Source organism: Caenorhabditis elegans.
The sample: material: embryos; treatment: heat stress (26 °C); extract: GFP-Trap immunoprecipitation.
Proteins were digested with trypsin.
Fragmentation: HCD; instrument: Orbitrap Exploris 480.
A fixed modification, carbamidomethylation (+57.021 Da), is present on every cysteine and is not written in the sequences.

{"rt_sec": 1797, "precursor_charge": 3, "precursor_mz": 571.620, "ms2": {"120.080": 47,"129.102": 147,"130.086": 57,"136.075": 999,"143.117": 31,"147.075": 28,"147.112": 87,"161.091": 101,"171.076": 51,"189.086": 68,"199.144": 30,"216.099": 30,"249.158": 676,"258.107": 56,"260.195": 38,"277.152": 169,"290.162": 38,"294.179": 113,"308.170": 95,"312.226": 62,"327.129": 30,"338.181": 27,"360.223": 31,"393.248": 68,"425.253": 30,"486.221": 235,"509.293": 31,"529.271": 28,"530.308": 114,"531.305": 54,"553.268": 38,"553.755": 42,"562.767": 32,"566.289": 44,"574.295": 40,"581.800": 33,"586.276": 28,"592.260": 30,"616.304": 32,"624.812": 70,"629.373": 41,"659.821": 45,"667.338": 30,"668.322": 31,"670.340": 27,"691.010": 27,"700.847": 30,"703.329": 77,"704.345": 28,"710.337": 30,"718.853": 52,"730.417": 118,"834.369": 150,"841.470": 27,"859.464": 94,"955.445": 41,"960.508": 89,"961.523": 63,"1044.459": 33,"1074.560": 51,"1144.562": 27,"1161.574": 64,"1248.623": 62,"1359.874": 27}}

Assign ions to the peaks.
147.112	y1
294.179	y2
393.248	y3
530.308	y4
629.373	y5
730.417	y6
859.464	y7
960.508	y8
1074.560	y9
1161.574	y10
1248.623	y11
624.812	y11²⁺
668.322	y12²⁺
718.853	y13²⁺
277.152	b2
710.337	b13²⁺
129.102	y1-H2O
130.086	y1-NH3
841.470	y7-H2O
529.271	y9-NH3²⁺
1144.562	y10-NH3
616.304	y11-NH3²⁺
659.821	y12-NH3²⁺
249.158	a2
161.091	int TS-CO
171.076	int TS-H2O
189.086	int TS
216.099	int NT
338.181	int TVH
120.080	immonium F
136.075	immonium Y

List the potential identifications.
YLTSSSNTETVHVFK - confident, 99%

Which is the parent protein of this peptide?
Autophagy-related protein 18 (atg-18, O16466), residues 248 to 262.

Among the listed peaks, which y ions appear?
y1, y2, y3, y4, y5, y6, y7, y8, y9, y10, y11, y12 and y13.